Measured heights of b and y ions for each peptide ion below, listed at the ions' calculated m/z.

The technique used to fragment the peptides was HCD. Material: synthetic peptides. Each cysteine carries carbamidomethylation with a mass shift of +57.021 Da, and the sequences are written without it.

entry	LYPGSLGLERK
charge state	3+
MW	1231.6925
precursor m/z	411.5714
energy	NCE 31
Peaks
147.113(3) [y1] 152.111(1) [y2²⁺]
273.174(1) [y4²⁺] 277.155(13) [b2]
301.685(4) [y5²⁺] 303.214(12) [y2]
358.227(8) [y6²⁺] 401.743(10) [y7²⁺]
430.253(25) [y8²⁺] 432.257(17) [y3]
478.780(100) [y9²⁺] 545.341(12) [y4]
560.311(3) [y10²⁺] 602.362(87) [y5]
715.446(27) [y6] 802.478(41) [y7]
859.500(97) [y8] 956.552(1) [y9]

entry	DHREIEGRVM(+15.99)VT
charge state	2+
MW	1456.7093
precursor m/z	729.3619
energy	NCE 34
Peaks
110.071(7) [immonium H] 120.066(2) [y1]
219.134(2) [y2] 253.093(9) [b2]
366.169(1) [y3] 390.685(1) [b6²⁺]
409.194(3) [b3] 465.238(1) [y4]
497.247(4) [b8²⁺] 525.268(1) [y9²⁺]
546.781(1) [b9²⁺] 603.319(3) [y10²⁺]
620.299(2) [b10²⁺] 621.339(6) [y5]
651.321(1) [b5] 669.833(2) [b11²⁺]
671.848(100) [y11²⁺] 678.360(4) [y6]
780.363(4) [b6] 807.403(1) [y7]
837.385(1) [b7] 920.487(1) [y8]
1049.530(2) [y9]

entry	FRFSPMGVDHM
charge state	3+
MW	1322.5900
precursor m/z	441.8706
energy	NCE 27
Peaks
150.058(3) [y1] 251.110(4) [y4²⁺]
269.642(10) [b4²⁺] 279.621(2) [y5²⁺]
287.117(17) [y2] 304.177(34) [b2]
318.169(43) [b5²⁺] 393.667(7) [y7²⁺]
402.144(22) [y3] 451.245(2) [b3]
501.213(6) [y4] 538.277(100) [b4]
558.234(99) [y5] 689.275(19) [y6]
766.370(6) [b6] 786.327(2) [y7]
823.392(5) [b7]

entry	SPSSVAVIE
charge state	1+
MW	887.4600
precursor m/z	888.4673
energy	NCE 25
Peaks
185.092(2) [b2] 261.145(4) [y2]
272.124(3) [b3] 359.156(5) [b4]
360.213(1) [y3] 431.250(3) [y4]
458.225(20) [b5] 529.262(63) [b6]
530.318(2) [y5] 617.350(1) [y6]
628.330(100) [b7] 741.414(45) [b8]
801.435(1) [y8]

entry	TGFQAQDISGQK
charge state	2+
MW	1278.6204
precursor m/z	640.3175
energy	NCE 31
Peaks
147.113(11) [y1] 159.076(13) [b2]
275.171(4) [y2] 306.145(23) [b3]
324.172(2) [y6²⁺] 332.193(14) [y3]
388.201(2) [y7²⁺] 419.225(38) [y4]
434.203(15) [b4] 487.749(6) [y9²⁺]
505.241(9) [b5] 532.309(17) [y5]
561.283(7) [y10²⁺] 589.794(1) [y11²⁺]
633.299(2) [b6] 647.336(28) [y6]
748.326(3) [b7] 775.394(38) [y7]
846.432(100) [y8] 861.410(2) [b8]
974.490(29) [y9] 1121.559(4) [y10]
1178.580(3) [y11]

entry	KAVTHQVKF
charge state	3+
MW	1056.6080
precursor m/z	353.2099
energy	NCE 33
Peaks
166.086(100) [y1] 200.139(26) [b2]
269.161(29) [b5²⁺] 294.181(56) [y2]
329.687(22) [y5²⁺] 333.190(9) [b6²⁺]
380.211(17) [y6²⁺] 382.724(10) [b7²⁺]
400.255(19) [b4] 465.264(12) [y8²⁺]
521.308(16) [y4] 658.367(15) [y5]
665.373(10) [b6] 759.415(22) [y6]

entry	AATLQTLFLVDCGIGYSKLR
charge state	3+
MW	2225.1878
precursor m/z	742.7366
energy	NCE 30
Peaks
143.081(40) [b2] 175.119(29) [y1]
244.129(100) [b3] 288.203(9) [y2]
357.213(16) [b4] 362.211(35) [y6²⁺]
416.298(5) [y3] 447.264(5) [y8²⁺]
485.272(10) [b5] 503.330(25) [y4]
527.279(27) [y9²⁺] 584.793(28) [y10²⁺]
586.320(14) [b6] 634.327(42) [y11²⁺]
666.393(17) [y5] 690.869(47) [y12²⁺]
699.404(7) [b7] 723.415(93) [y6]
764.403(92) [y13²⁺] 820.945(46) [y14²⁺]
836.499(15) [y7] 846.472(4) [b8]
871.469(99) [y15²⁺] 893.520(36) [y8]
935.498(79) [y16²⁺] 992.040(24) [y17²⁺]
1042.564(17) [y18²⁺] 1053.551(46) [y9]
1168.578(83) [y10] 1267.646(48) [y11]
1380.730(24) [y12] 1527.799(17) [y13]

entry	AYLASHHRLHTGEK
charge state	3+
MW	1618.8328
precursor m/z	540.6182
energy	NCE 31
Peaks
147.113(3) [y1] 235.108(25) [b2]
333.177(2) [y3] 348.192(5) [b3]
420.738(2) [y7²⁺] 434.225(3) [y4]
489.267(6) [y8²⁺] 557.797(8) [y9²⁺]
571.283(1) [y5] 593.815(1) [b10²⁺]
601.313(19) [y10²⁺] 636.831(63) [y11²⁺]
684.367(15) [y6] 693.373(100) [y12²⁺]
737.371(5) [b13²⁺] 774.905(10) [y13²⁺]
840.469(2) [y7] 977.528(2) [y8]

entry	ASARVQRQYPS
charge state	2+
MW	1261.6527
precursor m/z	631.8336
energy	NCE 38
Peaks
159.076(13) [b2] 203.103(100) [y2]
230.114(1) [b3] 243.145(1) [b5²⁺]
307.174(1) [b6²⁺] 366.166(11) [y3]
385.225(48) [b7²⁺] 386.215(11) [b4]
449.254(23) [b8²⁺] 485.283(5) [b5]
517.281(18) [y8²⁺] 530.786(15) [b9²⁺]
552.799(8) [y9²⁺] 579.312(14) [b10²⁺]
596.315(5) [y10²⁺] 613.342(11) [b6]
650.326(6) [y5] 769.443(7) [b7]
778.384(10) [y6] 877.453(19) [y7]

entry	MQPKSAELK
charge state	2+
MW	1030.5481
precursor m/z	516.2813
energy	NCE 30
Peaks
147.113(10) [y1] 260.106(30) [b2]
260.197(12) [y2] 386.732(26) [y7²⁺]
389.239(1) [y3] 450.761(1) [y8²⁺]
547.309(8) [y5] 675.404(2) [y6]
772.456(100) [y7] 885.450(1) [b8]

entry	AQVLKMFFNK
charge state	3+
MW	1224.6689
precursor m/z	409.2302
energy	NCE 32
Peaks
147.113(100) [y1] 200.103(58) [b2]
261.156(48) [y2] 299.171(14) [b3]
407.718(21) [y6²⁺] 408.224(39) [y3]
409.733(16) [b7²⁺] 464.260(17) [y7²⁺]
513.794(10) [y8²⁺] 555.293(39) [y4]
686.333(63) [y5] 814.428(38) [y6]
927.512(22) [y7]

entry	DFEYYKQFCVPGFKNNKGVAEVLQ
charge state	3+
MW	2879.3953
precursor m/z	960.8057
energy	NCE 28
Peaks
147.076(100) [y1] 260.160(73) [y2]
263.103(31) [b2] 392.145(42) [b3]
555.209(19) [b4] 641.266(12) [b9²⁺]
718.272(20) [b5] 750.912(34) [y14²⁺]
974.425(12) [b7] 1018.025(8) [y18²⁺]
1082.073(12) [y19²⁺] 1083.509(12) [b17²⁺]
1121.494(9) [b8] 1161.554(11) [b19²⁺]
1261.594(15) [b21²⁺] 1281.525(8) [b9]
1311.128(17) [b22²⁺] 1367.670(11) [b23²⁺]
1380.593(13) [b10]

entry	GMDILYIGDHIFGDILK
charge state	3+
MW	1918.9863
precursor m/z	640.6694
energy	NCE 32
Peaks
147.113(45) [y1] 187.144(3) [y3²⁺]
189.069(49) [b2] 260.197(26) [y2]
304.096(100) [b3] 373.281(17) [y3]
417.180(22) [b4] 471.774(12) [y8²⁺]
488.308(2) [y4] 529.287(4) [y9²⁺]
530.264(4) [b5] 545.329(13) [y5]
557.798(32) [y10²⁺] 614.340(52) [y11²⁺]
692.398(29) [y6] 695.872(62) [y12²⁺]
752.414(53) [y13²⁺] 805.482(14) [y7]
808.956(9) [y14²⁺] 866.469(15) [y15²⁺]
942.541(15) [y8] 1057.568(7) [y9]
1114.589(40) [y10] 1227.673(17) [y11]
1390.737(8) [y12] 1503.821(2) [y13]

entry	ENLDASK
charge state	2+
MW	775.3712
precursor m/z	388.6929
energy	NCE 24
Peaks
147.113(39) [y1] 234.145(45) [y2]
244.093(6) [b2] 267.150(7) [y5²⁺]
305.182(70) [y3] 324.172(2) [y6²⁺]
420.209(100) [y4] 533.293(60) [y5]
647.336(14) [y6]